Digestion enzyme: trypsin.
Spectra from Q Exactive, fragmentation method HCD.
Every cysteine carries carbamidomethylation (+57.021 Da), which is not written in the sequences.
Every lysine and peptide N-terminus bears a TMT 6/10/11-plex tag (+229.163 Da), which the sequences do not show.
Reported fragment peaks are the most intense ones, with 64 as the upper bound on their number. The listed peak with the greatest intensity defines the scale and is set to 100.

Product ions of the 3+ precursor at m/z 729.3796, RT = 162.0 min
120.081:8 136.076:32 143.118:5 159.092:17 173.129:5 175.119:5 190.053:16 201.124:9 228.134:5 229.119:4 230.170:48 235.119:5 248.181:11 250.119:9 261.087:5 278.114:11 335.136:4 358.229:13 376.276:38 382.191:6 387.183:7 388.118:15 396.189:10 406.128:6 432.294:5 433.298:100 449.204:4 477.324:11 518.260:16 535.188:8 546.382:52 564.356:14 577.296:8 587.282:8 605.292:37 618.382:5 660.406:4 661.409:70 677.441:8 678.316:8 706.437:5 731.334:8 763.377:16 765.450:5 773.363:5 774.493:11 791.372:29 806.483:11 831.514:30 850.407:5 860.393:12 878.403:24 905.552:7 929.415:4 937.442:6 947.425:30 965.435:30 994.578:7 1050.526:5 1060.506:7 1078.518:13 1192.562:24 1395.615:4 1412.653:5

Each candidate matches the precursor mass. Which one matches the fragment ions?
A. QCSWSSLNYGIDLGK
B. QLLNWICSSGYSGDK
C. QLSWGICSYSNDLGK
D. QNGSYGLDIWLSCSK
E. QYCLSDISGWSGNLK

A.

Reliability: 0.99
Peak identities: 136.076 immonium Y, 159.092 immonium W, 173.129 internal SL-CO, 201.124 internal SL, 228.134 internal LN, 229.119 internal ID, 230.170 intact tag, 250.119 internal NY-CO, 278.114 internal NY, 335.136 internal NYG, 358.229 b1, 376.276 y1, 433.298 y2, 449.204 internal YGID, 518.260 b2, 546.382 y3, 577.296 a3, 587.282 b3-H2O, 605.292 b3, 661.409 y4, 763.377 a4, 773.363 b4-H2O, 774.493 y5, 791.372 b4, 831.514 y6, 850.407 a5, 860.393 b5-H2O, 878.403 b5, 937.442 a6, 947.425 b6-H2O, 965.435 b6, 994.578 y7, 1050.526 a7, 1060.506 b7-H2O, 1078.518 b7, 1192.562 b8, 1395.615 b10-NH3, 1412.653 b10